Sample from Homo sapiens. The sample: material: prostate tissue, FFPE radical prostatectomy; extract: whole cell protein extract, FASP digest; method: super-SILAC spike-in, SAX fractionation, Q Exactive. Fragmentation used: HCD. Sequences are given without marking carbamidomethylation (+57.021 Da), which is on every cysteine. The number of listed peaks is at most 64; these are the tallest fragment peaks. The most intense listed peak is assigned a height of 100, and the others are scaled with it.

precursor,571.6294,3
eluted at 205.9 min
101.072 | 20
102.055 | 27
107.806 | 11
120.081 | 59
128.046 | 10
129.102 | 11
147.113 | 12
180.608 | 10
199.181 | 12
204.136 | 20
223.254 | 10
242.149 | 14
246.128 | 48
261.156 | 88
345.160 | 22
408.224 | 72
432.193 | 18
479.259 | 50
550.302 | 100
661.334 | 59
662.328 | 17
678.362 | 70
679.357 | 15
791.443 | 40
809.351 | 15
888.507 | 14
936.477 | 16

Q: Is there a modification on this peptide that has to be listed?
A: No modification to report.

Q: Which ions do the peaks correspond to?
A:
147.113 → y1 +K
204.136 → y2 +G
261.156 → y3 +G
408.224 → y4 +F
479.259 → y5 +A
550.302 → y6 +A
678.362 → y7 +Q
791.443 → y8 +L
345.160 → b3 +CLA
432.193 → b4 +S
809.351 → b7 +FTE
129.102 → y1-H2O
661.334 → y7-NH3
246.128 → a2
242.149 → internal-LQ
101.072 → imm Q
102.055 → imm E
120.081 → imm F

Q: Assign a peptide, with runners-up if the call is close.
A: CLASFTELLQAAFGGK [almost certain]